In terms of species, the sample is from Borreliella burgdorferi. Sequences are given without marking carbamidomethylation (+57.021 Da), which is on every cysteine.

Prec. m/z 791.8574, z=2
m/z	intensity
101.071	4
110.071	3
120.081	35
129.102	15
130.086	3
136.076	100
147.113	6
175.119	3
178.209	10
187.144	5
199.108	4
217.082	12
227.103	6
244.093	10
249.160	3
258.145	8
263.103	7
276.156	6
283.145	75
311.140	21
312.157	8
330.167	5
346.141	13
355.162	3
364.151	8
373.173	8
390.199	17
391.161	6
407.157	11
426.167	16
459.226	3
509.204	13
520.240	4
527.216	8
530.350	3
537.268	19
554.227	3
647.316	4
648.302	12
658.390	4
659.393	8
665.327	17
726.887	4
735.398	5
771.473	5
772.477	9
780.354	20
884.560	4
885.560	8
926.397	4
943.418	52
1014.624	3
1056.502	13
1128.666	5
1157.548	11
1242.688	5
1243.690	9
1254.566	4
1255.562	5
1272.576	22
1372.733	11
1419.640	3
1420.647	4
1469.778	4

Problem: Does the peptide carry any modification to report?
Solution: Yes - deamidation on N7.

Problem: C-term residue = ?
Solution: Lysine, K.

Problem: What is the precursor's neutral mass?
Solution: 1581.700 Da, obtained as 2 × (m/z − 1.00728).

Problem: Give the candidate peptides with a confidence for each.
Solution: YFDTIYN[Deamidated]QFNEK
Estimated probability: 99%

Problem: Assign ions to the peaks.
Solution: 101.071 [immonium Q] | 120.081 [immonium F] | 129.102 [y1-H2O] | 130.086 [y1-NH3] | 136.076 [immonium Y] | 147.113 [y1] | 217.082 [int DT] | 244.093 [int N[Deamidated]Q] | 258.145 [y2-H2O] | 263.103 [int FD] | 276.156 [y2] | 283.145 [a2] | 311.140 [b2] | 312.157 [int DTI-H2O] | 330.167 [int DTI] | 346.141 [int FDT-H2O] | 364.151 [int FDT] | 373.173 [y3-NH3] | 390.199 [y3] | 391.161 [int N[Deamidated]QF] | 407.157 [int YN[Deamidated]Q] | 426.167 [b3] | 509.204 [b4-H2O] | 520.240 [y4-NH3] | 527.216 [b4] | 537.268 [y4] | 554.227 [int YN[Deamidated]QF] | 647.316 [y5-H2O] | 648.302 [y5-NH3] | 665.327 [y5] | 780.354 [y6] | 926.397 [y7-NH3] | 943.418 [y7] | 1056.502 [y8] | 1157.548 [y9] | 1254.566 [y10-H2O] | 1255.562 [y10-NH3] | 1272.576 [y10] | 1419.640 [y11] | 1420.647 [y11 isotope]

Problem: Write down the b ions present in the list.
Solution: b2, b3 and b4.